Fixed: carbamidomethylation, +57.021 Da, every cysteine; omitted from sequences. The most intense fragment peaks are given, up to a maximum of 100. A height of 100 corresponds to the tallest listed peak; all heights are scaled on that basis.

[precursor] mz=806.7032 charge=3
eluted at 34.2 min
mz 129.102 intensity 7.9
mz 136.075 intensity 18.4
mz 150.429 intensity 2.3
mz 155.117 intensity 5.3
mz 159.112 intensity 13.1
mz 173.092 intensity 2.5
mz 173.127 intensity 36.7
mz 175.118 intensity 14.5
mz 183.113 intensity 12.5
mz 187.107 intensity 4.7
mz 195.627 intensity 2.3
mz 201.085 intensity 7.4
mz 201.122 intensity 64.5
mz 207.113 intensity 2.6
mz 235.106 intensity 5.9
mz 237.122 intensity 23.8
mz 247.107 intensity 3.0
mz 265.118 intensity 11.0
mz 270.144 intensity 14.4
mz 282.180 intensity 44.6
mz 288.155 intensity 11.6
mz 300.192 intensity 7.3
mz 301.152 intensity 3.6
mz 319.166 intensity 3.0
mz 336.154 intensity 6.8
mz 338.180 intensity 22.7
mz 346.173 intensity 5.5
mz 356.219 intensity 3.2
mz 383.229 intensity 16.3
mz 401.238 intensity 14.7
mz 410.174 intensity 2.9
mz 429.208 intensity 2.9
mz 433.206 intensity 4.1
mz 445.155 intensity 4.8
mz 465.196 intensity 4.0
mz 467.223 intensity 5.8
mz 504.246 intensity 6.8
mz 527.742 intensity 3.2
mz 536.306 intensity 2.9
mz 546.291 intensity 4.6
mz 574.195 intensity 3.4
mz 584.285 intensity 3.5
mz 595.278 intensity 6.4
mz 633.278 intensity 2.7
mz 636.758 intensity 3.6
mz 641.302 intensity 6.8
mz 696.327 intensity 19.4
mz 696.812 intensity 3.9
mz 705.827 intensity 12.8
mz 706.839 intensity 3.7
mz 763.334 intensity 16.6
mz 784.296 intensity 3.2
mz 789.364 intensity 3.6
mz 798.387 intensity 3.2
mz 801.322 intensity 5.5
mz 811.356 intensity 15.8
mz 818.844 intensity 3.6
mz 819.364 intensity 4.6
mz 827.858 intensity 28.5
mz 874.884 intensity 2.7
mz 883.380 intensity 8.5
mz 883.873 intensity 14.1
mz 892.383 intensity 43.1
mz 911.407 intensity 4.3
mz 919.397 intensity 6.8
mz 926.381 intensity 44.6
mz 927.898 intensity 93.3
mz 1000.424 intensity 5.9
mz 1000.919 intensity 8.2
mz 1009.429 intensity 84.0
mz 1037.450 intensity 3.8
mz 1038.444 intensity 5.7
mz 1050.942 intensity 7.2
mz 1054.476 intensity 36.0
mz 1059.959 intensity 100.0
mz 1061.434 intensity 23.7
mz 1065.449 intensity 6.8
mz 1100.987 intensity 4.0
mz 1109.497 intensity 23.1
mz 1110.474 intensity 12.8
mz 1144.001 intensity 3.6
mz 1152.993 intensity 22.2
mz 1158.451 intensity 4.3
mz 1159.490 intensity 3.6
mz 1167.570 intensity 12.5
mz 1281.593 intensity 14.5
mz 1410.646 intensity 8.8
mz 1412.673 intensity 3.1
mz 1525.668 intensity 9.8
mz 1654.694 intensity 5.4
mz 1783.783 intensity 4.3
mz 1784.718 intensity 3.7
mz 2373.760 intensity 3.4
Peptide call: LSVTYAEEDENLKDDTQEYR
Estimated probability: 99%
Close rivals: none found
Mods: none; Elemental formula: C102H156N26O42; Intensity explained: 87%; Measured neutral mass: 2417.088 Da; Order not fixed by the main ion series: none
Labelled peaks:
136.075  imm(Y)
159.112  internal-SV-CO
173.092  internal-AE-CO
173.127  a2
175.118  y1
183.113  b2-H2O
187.107  internal-SV
201.085  internal-AE
201.122  b2
207.113  internal-YA-CO
235.106  internal-YA
237.122  internal-TY-CO
247.107  internal-TY-H2O
265.118  internal-TY
270.144  internal-SVT-H2O
282.180  b3-H2O
288.155  internal-SVT
300.192  b3
336.154  internal-TYA
338.180  y2
383.229  b4-H2O
401.238  b4
445.155  internal-AEED
465.196  internal-TYAE
467.223  y3
527.742  y8++
546.291  b5-H2O
584.285  y9++
595.278  y4
641.302  y10++
696.327  y5
696.812  y11-H2O++
705.827  y11++
763.334  y12++
811.356  y6
818.844  y13-H2O++
827.858  y13++
883.380  y14-H2O++
883.873  y14-NH3++
892.383  y14++
919.397  y15-NH3++
926.381  y7
927.898  y15++
1000.424  y16-H2O++
1000.919  y16-NH3++
1009.429  y16++
1037.450  y8-NH3
1050.942  y17-H2O++
1054.476  y8
1059.959  y17++
1100.987  y18-NH3++
1109.497  y18++
1144.001  y19-H2O++
1152.993  y19++
1167.570  y9
1281.593  y10
1410.646  y11
1525.668  y12
1654.694  y13

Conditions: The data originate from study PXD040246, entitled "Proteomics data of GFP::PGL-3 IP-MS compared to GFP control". Organism: Caenorhabditis elegans. Immunoprecipitation-mass spectrometry was used to identify protein components of PGL granules in heat-stressed Caenorhabditis elegans embryos. GFP::PGL-3 was pulled down with GFP-Trap beads from extracts of embryos grown at 26 °C and compared with a GFP-only control pull-down. Sample conditions: material: embryos; treatment: heat stress (26 °C); extract: GFP-Trap immunoprecipitation. The proteins had been digested by trypsin. Recorded with HCD fragmentation (instrument: Orbitrap Exploris 480).